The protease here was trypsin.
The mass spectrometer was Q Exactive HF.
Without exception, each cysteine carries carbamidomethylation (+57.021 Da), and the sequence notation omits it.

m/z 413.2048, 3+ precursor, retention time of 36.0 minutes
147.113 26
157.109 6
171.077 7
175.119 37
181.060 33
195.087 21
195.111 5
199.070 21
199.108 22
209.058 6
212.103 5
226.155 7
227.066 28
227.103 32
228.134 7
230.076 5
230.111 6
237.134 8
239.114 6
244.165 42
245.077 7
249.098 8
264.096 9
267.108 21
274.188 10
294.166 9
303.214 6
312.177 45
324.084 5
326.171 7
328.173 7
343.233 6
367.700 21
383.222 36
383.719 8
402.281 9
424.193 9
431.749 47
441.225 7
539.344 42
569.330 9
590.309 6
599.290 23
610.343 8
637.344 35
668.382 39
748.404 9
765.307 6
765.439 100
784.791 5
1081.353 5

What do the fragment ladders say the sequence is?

Neutral precursor mass: 1236.593 Da, from m/z 413.2048 at charge 3+.

Start at 19.018 (water plus a proton) and follow the y series from the C-terminus:
y1 147.113: +128.095 = K
y2 303.214: +156.101 = R
y3 402.281: +99.067 = V
y4 539.344: +137.063 = H
y5 668.382: +129.038 = E
y6 765.439: +97.057 = P
Remaining mass between the last y ion and MH+: 472.16 = an unresolved gap

Partial sequence: {472.16}PEHVRK.

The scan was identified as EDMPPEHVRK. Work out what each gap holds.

472.16 Da is EDMP, whose residues add up to 472.163.
Whole peptide: calculated 1236.592 Da, measured 1236.593.

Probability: 99%
Ion assignments: y6 = 765.439, y7++ = 431.749, y4 = 539.344, y5 = 668.382, y6++ = 383.222, b2-H2O = 227.066, y1 = 147.113, y3 = 402.281, y6-NH3 = 748.404, b2 = 245.077, y2 = 303.214